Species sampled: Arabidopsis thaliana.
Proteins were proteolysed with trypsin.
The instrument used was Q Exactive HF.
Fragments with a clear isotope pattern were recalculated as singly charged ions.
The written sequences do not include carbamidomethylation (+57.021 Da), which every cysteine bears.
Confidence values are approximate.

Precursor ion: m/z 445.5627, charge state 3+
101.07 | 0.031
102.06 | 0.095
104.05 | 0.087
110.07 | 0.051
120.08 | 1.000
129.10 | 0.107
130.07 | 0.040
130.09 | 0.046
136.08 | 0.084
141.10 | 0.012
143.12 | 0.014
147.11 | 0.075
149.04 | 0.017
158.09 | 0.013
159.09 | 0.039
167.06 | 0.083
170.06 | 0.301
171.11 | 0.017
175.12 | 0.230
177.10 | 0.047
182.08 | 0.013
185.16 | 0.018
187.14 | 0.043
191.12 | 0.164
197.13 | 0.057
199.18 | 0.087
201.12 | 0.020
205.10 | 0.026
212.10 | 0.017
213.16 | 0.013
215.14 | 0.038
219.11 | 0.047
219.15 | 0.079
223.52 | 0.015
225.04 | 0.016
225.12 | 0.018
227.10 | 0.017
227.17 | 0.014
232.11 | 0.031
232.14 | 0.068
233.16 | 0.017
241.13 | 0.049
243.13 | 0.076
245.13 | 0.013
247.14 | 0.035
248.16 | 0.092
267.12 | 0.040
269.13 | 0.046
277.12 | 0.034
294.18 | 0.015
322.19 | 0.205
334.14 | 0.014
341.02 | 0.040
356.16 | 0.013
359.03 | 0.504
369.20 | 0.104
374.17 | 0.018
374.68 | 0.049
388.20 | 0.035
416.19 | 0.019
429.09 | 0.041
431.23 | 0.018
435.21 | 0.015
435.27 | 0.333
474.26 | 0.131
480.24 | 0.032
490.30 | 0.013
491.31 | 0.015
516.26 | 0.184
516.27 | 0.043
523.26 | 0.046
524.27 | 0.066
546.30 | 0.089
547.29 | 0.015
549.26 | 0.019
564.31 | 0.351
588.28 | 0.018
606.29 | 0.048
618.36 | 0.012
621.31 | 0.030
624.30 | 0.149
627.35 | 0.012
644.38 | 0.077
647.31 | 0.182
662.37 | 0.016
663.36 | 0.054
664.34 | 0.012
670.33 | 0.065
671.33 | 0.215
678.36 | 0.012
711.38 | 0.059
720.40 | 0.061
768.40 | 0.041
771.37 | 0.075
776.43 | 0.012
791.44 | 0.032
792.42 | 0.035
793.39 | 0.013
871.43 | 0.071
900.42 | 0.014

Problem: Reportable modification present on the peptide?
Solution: No modification to report.

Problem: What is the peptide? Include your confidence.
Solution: KSTYSGFELFR (firm)

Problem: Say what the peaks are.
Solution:
m/z 175.12: y1
m/z 322.19: y2
m/z 435.27: y3
m/z 564.31: y4
m/z 711.38: y5
m/z 768.40: y6
m/z 159.09: b3^2+
m/z 480.24: b4
m/z 624.30: b6
m/z 771.37: b7
m/z 900.42: b8
m/z 158.09: y1-NH3
m/z 546.30: y4-H2O
m/z 232.11: b4-NH3^2+
m/z 549.26: b5-H2O
m/z 606.29: b6-H2O
m/z 334.14: int GFE
m/z 102.06: imm E
m/z 120.08: imm F
m/z 136.08: imm Y

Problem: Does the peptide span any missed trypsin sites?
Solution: 1: after K1.